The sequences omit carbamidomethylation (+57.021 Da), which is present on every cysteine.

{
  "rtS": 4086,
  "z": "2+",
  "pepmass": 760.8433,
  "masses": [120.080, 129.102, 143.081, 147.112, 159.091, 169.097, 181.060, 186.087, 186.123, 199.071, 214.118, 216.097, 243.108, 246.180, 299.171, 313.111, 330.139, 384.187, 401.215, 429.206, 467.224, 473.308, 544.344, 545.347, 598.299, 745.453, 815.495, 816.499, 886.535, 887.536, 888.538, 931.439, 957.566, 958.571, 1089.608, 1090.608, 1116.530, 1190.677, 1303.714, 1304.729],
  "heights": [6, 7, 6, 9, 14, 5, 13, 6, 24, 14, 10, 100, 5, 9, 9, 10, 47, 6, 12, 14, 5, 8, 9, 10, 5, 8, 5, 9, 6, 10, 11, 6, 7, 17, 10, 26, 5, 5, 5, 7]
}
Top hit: SMWGQFWSAHQR
Posterior probability: 90%
Not ruled out: -
Modified residues: none
Chemical formula: C69H93N21O17S
Theoretical neutral mass: 1519.6779 Da
Precursor mass error: -3.8 ppm
Matched intensity: 8%
Source protein: Protein strawberry notch homolog 1 (Sbno1, Q689Z5)
Protein positions: 586-597
Observed mass: 1519.672 Da
Fragment annotation: 159.091 imm W, 120.080 imm F, 931.439 y7, 384.187 y6-17^2, 1116.530 y9, 598.299 y5

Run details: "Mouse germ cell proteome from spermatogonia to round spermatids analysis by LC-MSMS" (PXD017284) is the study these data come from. The origin of the sample is Mus musculus. Experimental condition: material: male germ cells; fraction: fraction 5. The protease here was trypsin. The measurements used Q Exactive HF as the mass spectrometer and HCD for fragmentation.